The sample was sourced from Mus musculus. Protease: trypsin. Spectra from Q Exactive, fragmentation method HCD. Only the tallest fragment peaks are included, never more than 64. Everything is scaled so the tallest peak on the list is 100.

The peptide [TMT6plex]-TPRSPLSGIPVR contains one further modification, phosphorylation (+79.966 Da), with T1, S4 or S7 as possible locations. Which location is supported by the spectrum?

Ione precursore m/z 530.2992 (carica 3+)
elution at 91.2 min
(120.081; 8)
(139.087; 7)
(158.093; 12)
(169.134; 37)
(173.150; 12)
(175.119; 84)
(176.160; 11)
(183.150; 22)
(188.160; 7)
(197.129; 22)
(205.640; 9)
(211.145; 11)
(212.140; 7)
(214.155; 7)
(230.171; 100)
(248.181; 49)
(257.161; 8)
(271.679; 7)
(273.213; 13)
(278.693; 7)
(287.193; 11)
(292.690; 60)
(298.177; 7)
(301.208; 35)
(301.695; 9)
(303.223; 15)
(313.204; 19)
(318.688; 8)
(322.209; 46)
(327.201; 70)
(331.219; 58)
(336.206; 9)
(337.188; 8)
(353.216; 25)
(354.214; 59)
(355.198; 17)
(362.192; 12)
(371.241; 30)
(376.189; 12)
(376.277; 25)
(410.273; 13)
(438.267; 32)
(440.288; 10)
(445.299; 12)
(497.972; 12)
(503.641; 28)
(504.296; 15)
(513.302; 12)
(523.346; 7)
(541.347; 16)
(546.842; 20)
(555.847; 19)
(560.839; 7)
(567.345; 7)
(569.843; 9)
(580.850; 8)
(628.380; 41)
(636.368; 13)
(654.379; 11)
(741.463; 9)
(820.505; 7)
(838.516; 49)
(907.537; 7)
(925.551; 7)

The modified residue is S4: [TMT6plex]-TPRS[Phospho]PLSGIPVR. S4 accounts for b3(2+) at 292.690 and b1 at 331.219, which T1 cannot do. The modification must be on S4, not on S7, to fit b4(2+) at 376.189, y6 at 628.380 and y8 at 838.516.

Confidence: confident
Peak labels: 230.171 whole tag | 175.119 y1 | 327.201 b4-H3PO4(2+) | 292.690 b3(2+) | 354.214 y3-NH3 | 331.219 b1 | 838.516 y8 | 628.380 y6 | 169.134 int. PV-CO | 371.241 y3 | 197.129 int. PV | 183.150 int. PL-CO | 355.198 int. PLSG | 541.347 y5 | 504.296 b8-H3PO4(2+) | 303.223 a1 | 158.093 y1-NH3 | 376.189 b4(2+) | 211.145 int. PL | 741.463 y7 | 257.161 y2-NH3 | 580.850 y11-H3PO4(2+) | 567.345 b3-NH3 | 560.839 b9-H3PO4(2+) | 820.505 y8-H2O | 298.177 int. PLS | 907.537 y9-H3PO4